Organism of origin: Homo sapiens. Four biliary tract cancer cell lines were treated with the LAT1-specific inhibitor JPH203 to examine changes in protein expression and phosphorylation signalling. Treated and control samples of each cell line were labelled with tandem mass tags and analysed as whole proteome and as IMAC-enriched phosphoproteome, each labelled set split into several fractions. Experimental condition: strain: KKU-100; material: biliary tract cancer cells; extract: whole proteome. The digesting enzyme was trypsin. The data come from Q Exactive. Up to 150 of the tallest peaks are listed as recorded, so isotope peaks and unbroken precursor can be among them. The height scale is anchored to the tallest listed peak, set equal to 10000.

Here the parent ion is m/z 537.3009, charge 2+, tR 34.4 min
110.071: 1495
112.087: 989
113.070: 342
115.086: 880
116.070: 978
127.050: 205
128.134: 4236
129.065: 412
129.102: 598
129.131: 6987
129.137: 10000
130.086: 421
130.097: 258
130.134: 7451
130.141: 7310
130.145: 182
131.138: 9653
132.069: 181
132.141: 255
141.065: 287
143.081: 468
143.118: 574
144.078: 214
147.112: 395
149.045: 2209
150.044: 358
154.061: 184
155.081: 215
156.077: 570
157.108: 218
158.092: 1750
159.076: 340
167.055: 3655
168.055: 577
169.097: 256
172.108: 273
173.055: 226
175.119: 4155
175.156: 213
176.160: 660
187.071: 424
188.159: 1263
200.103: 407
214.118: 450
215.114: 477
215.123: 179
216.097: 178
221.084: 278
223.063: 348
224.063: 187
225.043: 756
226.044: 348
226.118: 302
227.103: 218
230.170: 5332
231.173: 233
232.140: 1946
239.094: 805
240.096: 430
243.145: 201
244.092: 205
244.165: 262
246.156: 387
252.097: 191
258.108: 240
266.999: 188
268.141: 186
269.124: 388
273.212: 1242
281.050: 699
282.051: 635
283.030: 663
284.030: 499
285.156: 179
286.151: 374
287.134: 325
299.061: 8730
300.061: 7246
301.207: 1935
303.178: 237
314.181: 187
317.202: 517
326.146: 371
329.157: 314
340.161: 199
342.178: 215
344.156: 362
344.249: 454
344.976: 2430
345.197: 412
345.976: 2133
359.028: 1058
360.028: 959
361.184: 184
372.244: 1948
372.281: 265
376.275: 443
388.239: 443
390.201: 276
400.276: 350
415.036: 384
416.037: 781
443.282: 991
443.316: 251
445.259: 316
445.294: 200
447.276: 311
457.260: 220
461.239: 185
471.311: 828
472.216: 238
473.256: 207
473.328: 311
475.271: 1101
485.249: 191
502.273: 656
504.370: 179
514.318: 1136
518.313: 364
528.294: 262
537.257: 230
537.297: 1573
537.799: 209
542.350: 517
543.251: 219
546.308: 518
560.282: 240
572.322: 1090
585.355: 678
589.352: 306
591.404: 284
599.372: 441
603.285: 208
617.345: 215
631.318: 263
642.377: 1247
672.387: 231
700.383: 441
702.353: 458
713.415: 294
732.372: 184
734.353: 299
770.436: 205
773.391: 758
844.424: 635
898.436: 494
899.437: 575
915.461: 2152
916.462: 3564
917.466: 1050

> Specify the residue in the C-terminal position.
Arginine (R).

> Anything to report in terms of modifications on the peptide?
Yes: a TMT 6/10/11-plex tag on the N-terminus.

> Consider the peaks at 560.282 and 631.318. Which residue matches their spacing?
The spacing comes out at 71.036. That corresponds to alanine (A), residue mass 71.037.

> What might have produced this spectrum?
[TMT6plex]-AAAAAGAGER
Estimated probability: 0.99
Runners-up: none close

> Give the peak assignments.
* 112.087 = imm(R-NH3)
* 128.134 = reporter ion
* 129.131 = reporter ion
* 129.137 = reporter ion
* 130.134 = reporter ion
* 130.141 = reporter ion
* 130.145 = reporter ion
* 131.138 = reporter ion
* 132.141 = reporter ion isotope
* 157.108 = y1-H2O
* 158.092 = y1-NH3
* 175.119 = y1
* 200.103 = int. AAG
* 214.118 = int. AAA
* 230.170 = intact tag
* 231.173 = intact tag isotope
* 240.096 = int. AGE-H2O
* 258.108 = int. AGE
* 273.212 = a1
* 285.156 = int. AAAA
* 286.151 = y2-H2O
* 287.134 = y2-NH3
* 301.207 = b1
* 344.156 = y3-NH3
* 344.249 = a2
* 361.184 = y3
* 372.244 = b2
* 443.282 = b3
* 472.216 = y5-NH3
* 514.318 = b4
* 528.294 = prec-H2O++
* 537.297 = prec++
* 537.799 = prec++ isotope
* 543.251 = y6-NH3
* 560.282 = y6
* 585.355 = b5
* 631.318 = y7
* 642.377 = b6
* 702.353 = y8
* 713.415 = b7
* 770.436 = b8
* 773.391 = y9

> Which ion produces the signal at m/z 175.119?
The annotation at m/z 175.119 is y1, which stands for the last residue (R), charge 1+.

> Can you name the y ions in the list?
y1, y3, y6, y7, y8 and y9.